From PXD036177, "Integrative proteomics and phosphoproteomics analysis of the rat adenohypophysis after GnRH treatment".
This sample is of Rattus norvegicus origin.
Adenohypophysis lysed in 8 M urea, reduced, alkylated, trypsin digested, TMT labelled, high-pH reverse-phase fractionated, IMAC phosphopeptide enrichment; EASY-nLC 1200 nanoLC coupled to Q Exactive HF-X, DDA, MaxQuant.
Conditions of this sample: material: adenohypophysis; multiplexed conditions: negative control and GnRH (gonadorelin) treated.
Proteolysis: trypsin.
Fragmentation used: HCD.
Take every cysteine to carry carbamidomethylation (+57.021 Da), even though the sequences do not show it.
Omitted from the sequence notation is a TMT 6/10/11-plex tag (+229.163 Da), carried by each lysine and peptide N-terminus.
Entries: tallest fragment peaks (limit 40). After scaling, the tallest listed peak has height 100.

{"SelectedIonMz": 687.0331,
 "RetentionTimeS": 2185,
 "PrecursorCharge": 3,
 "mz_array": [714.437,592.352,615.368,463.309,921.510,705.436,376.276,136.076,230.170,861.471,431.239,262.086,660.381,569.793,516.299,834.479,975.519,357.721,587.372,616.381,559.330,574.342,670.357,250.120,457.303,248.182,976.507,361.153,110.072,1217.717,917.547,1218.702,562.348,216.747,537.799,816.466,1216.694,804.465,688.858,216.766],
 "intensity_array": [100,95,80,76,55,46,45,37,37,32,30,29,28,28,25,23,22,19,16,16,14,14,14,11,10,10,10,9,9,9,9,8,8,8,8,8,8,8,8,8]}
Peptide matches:
1. ATNVVM(ox)NYSEIESK 0.99
Modified residues: oxidation on M6 | Formula: C83[13C]8H149N19[15N]2O30S | Monoisotopic mass: 2058.0709 Da | Bonds covered: 11 of 13 | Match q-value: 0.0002 | Protein match: Clathrin interactor 1 (Clint1, A0A0G2JW94) | Taxon: Rattus norvegicus | Precursor neutral mass: 2058.077 Da
Interpreted peaks: 136.076 -> imm Y; 230.170 -> whole tag; 262.086 -> int(M(ox)N); 361.153 -> int(VM(ox)N); 376.276 -> y1; 463.309 -> y2; 516.299 -> b3; 574.342 -> y3-H2O; 587.372 -> a4; 592.352 -> y3; 615.368 -> b4; 705.436 -> y4; 714.437 -> b5; 816.466 -> y5-H2O; 834.479 -> y5; 861.471 -> b6; 921.510 -> y6; 975.519 -> b7